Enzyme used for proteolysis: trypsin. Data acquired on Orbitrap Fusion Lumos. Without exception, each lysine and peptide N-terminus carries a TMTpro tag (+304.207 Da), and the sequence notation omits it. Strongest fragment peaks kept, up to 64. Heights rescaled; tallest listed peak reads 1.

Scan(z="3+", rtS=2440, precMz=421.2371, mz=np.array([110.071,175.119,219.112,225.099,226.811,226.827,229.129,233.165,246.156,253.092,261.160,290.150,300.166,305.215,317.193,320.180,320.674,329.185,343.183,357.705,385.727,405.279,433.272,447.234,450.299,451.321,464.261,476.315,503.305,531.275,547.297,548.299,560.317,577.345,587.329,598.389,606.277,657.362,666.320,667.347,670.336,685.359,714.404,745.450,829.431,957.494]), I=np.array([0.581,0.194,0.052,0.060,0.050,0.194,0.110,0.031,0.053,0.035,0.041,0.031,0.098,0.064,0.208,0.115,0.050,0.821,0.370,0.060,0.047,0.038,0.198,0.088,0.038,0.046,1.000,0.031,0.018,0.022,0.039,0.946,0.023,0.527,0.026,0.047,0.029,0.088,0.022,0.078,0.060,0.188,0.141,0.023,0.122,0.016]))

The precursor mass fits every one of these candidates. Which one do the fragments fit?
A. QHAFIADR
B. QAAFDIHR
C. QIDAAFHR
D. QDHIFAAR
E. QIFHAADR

It's D: QDHIFAAR. Match counts for b and y ions: 4 for A, 3 for B, 3 for C, 12 for D and 4 for E.

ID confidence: 0.99
Matched peaks: 110.071 (immonium H) | 175.119 (y1) | 219.112 (int. FA) | 225.099 (int. DH-CO) | 229.129 (y2-NH3) | 233.165 (int. IF-CO) | 246.156 (y2) | 253.092 (int. DH) | 261.160 (int. IF) | 290.150 (int. FAA) | 300.166 (y3-NH3) | 305.215 (intact tag) | 317.193 (y3) | 343.183 (b3 2+) | 357.705 (y6 2+) | 405.279 (a1) | 433.272 (b1) | 447.234 (y4-NH3) | 464.261 (y4) | 531.275 (b2-NH3) | 548.299 (b2) | 560.317 (y5-NH3) | 577.345 (y5) | 657.362 (a3) | 667.347 (b3-H2O) | 685.359 (b3) | 714.404 (y6) | 829.431 (y7)